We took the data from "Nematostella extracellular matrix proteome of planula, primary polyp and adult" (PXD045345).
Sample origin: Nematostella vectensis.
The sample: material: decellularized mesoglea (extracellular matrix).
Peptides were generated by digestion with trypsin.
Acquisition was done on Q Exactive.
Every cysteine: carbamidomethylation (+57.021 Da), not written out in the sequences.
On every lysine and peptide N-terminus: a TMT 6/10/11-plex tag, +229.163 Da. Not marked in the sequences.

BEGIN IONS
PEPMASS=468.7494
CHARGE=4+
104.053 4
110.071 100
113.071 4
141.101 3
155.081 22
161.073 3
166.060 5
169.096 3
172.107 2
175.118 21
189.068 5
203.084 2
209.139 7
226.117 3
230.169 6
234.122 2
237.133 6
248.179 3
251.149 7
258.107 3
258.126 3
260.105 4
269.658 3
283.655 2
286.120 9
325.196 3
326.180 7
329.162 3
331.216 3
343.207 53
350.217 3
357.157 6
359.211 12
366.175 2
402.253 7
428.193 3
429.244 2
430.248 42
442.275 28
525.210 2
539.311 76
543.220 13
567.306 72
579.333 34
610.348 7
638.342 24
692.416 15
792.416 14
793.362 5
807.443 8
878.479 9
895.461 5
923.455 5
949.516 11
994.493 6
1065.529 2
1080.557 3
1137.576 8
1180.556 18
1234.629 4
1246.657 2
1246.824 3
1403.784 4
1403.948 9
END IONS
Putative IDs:
1) EAHAPGMAADIHVPAR - firm
Chemical formula: C78[13C]4H131N24[15N]O23S
Mass error: +0.5 ppm
Share of listed intensity explained: 93%
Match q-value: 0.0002
From protein: Peptidase M14 domain-containing protein (NEMVEDRAFT_v1g98336, A7RYY0)
Location: 35-50
Protein's organism: Nematostella vectensis
Residues whose order the peaks leave open: P14-A15
Fragment matches:
175.118 → y1 +R
343.207 → y3 +PA
172.107 → y3²⁺
442.275 → y4 +V
579.333 → y5 +H
692.416 → y6 +I
807.443 → y7 +D
878.479 → y8 +A
949.516 → y9 +A
1080.557 → y10 +M
1137.576 → y11 +G
1234.629 → y12 +P
359.211 → b1 +E
430.248 → b2 +A
567.306 → b3 +H
638.342 → b4 +A
792.416 → b6 +PG
923.455 → b7 +M
994.493 → b8 +A
1065.529 → b9 +A
1180.556 → b10 +D
325.196 → y3-H2O
326.180 → y3-NH3
331.216 → a1
402.253 → a2
539.311 → a3
610.348 → a4
895.461 → a7
141.101 → AP-CO internal
155.081 → PG internal
161.073 → GM-CO internal
169.096 → AP internal
189.068 → GM internal
203.084 → MA internal
209.139 → HV-CO internal
226.117 → APG internal
237.133 → HV internal
251.149 → IH internal
258.107 → AAD internal
260.105 → GMA internal
286.120 → PGM internal
350.217 → IHV internal
357.157 → APGM internal
366.175 → DIH internal
428.193 → PGMAA internal
543.220 → PGMAAD internal
104.053 → immonium M
110.071 → immonium H
230.169 → cleaved tag